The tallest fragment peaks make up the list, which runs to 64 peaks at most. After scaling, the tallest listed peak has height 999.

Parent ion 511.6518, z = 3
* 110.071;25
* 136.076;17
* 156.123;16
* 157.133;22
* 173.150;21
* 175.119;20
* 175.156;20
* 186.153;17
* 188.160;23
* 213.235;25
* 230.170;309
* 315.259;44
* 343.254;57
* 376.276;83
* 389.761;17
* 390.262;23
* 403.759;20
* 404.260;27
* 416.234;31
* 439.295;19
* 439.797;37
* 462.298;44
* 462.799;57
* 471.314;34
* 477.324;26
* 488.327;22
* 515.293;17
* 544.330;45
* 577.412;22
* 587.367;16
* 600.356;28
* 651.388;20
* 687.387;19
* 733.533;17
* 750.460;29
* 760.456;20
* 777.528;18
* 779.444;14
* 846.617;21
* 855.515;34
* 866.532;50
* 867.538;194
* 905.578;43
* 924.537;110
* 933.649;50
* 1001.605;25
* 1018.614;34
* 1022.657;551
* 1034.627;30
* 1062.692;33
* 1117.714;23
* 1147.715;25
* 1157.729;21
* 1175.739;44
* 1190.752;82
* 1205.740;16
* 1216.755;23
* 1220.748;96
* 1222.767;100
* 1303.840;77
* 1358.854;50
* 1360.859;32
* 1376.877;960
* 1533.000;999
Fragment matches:
376.276,y1 +K[+229.1629]
477.324,y2 +T
760.456,y4 +PW
1117.714,y5 +K[+229.1629]
416.234,b2 +[+229.1629]-AD
230.170,cleaved tag
Interpretation: [+229.1629]-ADK[+229.1629]PWTK[+229.1629] (0.90)
PTMs: a TMT 6/10/11-plex tag on the N-terminus, a TMT 6/10/11-plex tag on K3 and a TMT 6/10/11-plex tag on K7 | Precursor error: +0.3 ppm | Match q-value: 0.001 | Species: Homo sapiens

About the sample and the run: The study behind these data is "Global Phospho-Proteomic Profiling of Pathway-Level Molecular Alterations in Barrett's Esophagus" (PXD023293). Species of origin: Homo sapiens. Recorded for this sample: material: esophageal biopsy; multiplexed: Barrett's esophagus, paired adjacent normal and non-Barrett's control biopsies. Proteins were cut into peptides with trypsin. Acquisition instrument: Q Exactive HF-X. The peak lists were processed by MaxQuant, which moves fragments of known charge to their 1+ m/z.